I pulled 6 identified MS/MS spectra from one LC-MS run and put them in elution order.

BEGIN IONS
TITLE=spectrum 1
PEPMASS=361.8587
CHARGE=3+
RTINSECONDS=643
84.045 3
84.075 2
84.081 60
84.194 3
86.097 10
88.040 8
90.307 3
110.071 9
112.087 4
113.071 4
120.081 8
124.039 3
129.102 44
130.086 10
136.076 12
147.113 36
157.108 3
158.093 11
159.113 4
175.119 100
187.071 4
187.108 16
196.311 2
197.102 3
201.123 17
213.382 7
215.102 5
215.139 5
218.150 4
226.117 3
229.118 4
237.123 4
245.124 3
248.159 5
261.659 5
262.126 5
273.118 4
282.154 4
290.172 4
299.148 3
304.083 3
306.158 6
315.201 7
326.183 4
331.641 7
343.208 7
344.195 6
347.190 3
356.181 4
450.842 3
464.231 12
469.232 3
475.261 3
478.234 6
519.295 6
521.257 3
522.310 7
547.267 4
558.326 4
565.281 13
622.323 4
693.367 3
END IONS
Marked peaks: 175.119 = y1 | 306.158 = y2 | 464.231 = y4 | 565.281 = y5 | 693.367 = y6 | 347.190 = y6(2+) | 478.234 = y8(2+) | 519.295 = b4 | 157.108 = y1-H2O | 158.093 = y1-NH3 | 547.267 = y5-H2O | 469.232 = y8-H2O(2+) | 356.181 = p-NH3(3+) | 84.081 = imm(K-NH3) | 88.040 = imm(D) | 112.087 = imm(R-NH3) | 120.081 = imm(F)
Call: KFDKTGTMR - very high

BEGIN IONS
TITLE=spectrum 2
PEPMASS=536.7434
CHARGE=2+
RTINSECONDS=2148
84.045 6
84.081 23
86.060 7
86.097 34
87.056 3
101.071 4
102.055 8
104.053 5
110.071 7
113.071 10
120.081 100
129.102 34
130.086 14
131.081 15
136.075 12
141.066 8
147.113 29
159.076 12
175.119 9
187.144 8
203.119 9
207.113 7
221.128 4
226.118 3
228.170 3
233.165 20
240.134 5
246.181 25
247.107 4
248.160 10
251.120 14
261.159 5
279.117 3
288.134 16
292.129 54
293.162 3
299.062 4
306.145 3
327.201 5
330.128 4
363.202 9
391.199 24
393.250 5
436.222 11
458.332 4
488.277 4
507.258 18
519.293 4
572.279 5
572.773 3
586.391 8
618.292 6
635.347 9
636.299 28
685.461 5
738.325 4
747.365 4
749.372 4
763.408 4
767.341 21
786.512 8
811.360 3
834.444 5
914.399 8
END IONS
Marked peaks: 147.113 = y1 | 248.160 = y2 | 436.222 = y4 | 507.258 = y5 | 636.299 = y6 | 767.341 = y7 | 159.076 = b2 | 306.145 = b3 | 129.102 = y1-H2O | 130.086 = y1-NH3 | 618.292 = y6-H2O | 141.066 = b2-H2O | 288.134 = b3-H2O | 131.081 = a2 | 251.120 = int. FM-CO | 279.117 = int. FM | 84.045 = imm(E-H2O) | 84.081 = imm(K-NH3) | 102.055 = imm(E) | 104.053 = imm(M) | 120.081 = imm(F)
Call: GTFMEAGMTK - very high

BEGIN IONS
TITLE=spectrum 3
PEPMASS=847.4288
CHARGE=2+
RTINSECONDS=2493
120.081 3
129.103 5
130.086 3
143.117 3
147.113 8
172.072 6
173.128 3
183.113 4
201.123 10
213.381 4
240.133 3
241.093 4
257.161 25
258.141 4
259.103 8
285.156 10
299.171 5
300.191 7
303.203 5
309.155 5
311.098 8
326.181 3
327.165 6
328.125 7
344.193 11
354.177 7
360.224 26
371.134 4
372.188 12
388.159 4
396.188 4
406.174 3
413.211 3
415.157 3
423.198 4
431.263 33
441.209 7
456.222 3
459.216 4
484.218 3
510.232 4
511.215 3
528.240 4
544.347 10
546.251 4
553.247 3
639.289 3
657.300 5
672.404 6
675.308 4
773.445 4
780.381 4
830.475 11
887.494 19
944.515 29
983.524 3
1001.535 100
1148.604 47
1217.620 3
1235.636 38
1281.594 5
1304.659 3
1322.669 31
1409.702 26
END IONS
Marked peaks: 147.113 = y1 | 303.203 = y3 | 360.224 = y4 | 431.263 = y5 | 544.347 = y6 | 672.404 = y7 | 773.445 = y8 | 830.475 = y9 | 887.494 = y10 | 944.515 = y11 | 1001.535 = y12 | 1148.604 = y13 | 1235.636 = y14 | 1322.669 = y15 | 1409.702 = y16 | 172.072 = b3 | 285.156 = b4 | 372.188 = b5 | 459.216 = b6 | 546.251 = b7 | 129.103 = y1-H2O | 130.086 = y1-NH3 | 983.524 = y12-H2O | 1217.620 = y14-H2O | 1304.659 = y15-H2O | 354.177 = b5-H2O | 441.209 = b6-H2O | 528.240 = b7-H2O | 675.308 = b8-H2O | 257.161 = a4 | 344.193 = a5 | 173.128 = int. LS-CO | 183.113 = int. LS-H2O | 201.123 = int. LS | 299.171 = int. IAGG | 120.081 = imm(F)
Call: GGGLSSSFGGGGTQIAGGVK - very high

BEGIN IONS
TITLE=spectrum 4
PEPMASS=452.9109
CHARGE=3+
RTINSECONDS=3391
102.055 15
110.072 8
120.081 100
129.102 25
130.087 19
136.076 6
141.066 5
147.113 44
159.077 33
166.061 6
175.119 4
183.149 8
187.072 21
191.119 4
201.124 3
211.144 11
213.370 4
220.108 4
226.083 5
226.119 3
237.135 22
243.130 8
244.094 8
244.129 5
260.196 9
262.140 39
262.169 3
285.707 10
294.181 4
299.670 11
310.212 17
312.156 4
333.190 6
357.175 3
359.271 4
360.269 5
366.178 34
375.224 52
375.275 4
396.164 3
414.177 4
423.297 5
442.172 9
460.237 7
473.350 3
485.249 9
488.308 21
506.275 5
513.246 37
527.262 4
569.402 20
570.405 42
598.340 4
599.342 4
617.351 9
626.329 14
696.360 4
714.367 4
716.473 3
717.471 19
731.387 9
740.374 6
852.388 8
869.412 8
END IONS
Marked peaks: 147.113 = y1 | 262.140 = y2 | 375.224 = y3 | 488.308 = y4 | 617.351 = y5 | 731.387 = y6 | 237.135 = b2 | 366.178 = b3 | 513.246 = b4 | 626.329 = b5 | 740.374 = b6 | 869.412 = b7 | 129.102 = y1-H2O | 130.087 = y1-NH3 | 244.129 = y2-H2O | 599.342 = y5-H2O | 714.367 = y6-NH3 | 852.388 = b7-NH3 | 485.249 = a4 | 226.083 = int. NE-H2O | 244.094 = int. NE | 357.175 = int. LNE | 396.164 = int. HEF-H2O | 414.177 = int. HEF | 527.262 = int. HEFL | 102.055 = imm(E) | 110.072 = imm(H) | 120.081 = imm(F)
Call: VHEFLNELLDK - very high

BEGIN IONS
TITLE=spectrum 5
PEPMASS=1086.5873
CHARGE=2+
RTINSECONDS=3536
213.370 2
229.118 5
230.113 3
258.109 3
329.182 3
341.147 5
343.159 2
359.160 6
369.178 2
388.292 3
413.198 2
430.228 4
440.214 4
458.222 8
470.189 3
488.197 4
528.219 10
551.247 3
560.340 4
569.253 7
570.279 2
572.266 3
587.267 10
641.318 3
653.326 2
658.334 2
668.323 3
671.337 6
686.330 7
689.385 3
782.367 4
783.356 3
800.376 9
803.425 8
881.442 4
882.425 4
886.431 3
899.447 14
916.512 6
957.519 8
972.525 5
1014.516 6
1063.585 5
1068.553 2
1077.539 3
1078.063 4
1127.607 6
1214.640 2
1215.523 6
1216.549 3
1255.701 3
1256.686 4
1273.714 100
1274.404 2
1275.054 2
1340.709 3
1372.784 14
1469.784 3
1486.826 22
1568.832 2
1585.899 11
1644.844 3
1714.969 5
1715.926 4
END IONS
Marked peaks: 388.292 = y3 | 560.340 = y5 | 689.385 = y6 | 803.425 = y7 | 916.512 = y8 | 1063.585 = y9 | 1273.714 = y11 | 1372.784 = y12 | 1486.826 = y13 | 1585.899 = y14 | 972.525 = y18(2+) | 229.118 = b2 | 458.222 = b5 | 587.267 = b6 | 686.330 = b7 | 800.376 = b8 | 899.447 = b9 | 1255.701 = y11-H2O | 1256.686 = y11-NH3 | 369.178 = b4-H2O | 440.214 = b5-H2O | 569.253 = b6-H2O | 668.323 = b7-H2O | 782.367 = b8-H2O | 783.356 = b8-NH3 | 881.442 = b9-H2O | 882.425 = b9-NH3 | 430.228 = a5 | 1078.063 = p-NH3(2+) | 230.113 = int. TGA | 258.109 = int. GAE | 343.159 = int. EVN
Call: VETGAEVNVPLFINEGDKIK - high

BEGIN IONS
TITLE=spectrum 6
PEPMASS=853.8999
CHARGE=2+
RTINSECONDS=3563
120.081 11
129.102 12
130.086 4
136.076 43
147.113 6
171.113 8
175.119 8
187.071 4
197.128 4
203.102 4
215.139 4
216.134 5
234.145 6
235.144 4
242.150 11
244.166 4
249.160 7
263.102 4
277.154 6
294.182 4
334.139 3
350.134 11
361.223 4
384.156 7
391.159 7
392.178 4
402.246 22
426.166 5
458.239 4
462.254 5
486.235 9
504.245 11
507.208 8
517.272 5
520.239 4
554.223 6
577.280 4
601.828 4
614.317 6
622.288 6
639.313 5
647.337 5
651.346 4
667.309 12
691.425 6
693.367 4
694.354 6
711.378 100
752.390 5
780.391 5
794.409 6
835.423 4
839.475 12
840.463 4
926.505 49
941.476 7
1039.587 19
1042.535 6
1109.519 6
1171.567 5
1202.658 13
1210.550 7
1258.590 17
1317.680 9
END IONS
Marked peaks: 147.113 = y1 | 234.145 = y2 | 1109.519 = y10 | 1210.550 = y11 | 384.156 = b3 | 129.102 = y1-H2O | 130.086 = y1-NH3 | 216.134 = y2-H2O | 120.081 = imm(F) | 136.076 = imm(Y)
Call: GYYITGDVDFENVSK - high
Likely co-fragmented peptide: LGAFDYISKPPDLNR, charge 2, m/z 853.45; its peaks: 171.113 = b2 | 175.119 = y1 | 242.150 = b3 | 402.246 = y3 | 504.245 = b5 | 517.272 = y4 | 667.309 = b6 | 711.378 = y6 | 780.391 = b7 | 839.475 = y7 | 926.505 = y8 | 1039.587 = y9 | 1202.658 = y10 | 1317.680 = y11

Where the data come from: Taxonomy: Maribacter sp. MAR_2009_72. Protein digestion was performed with trypsin. Run on Q Exactive HF, fragmented with HCD.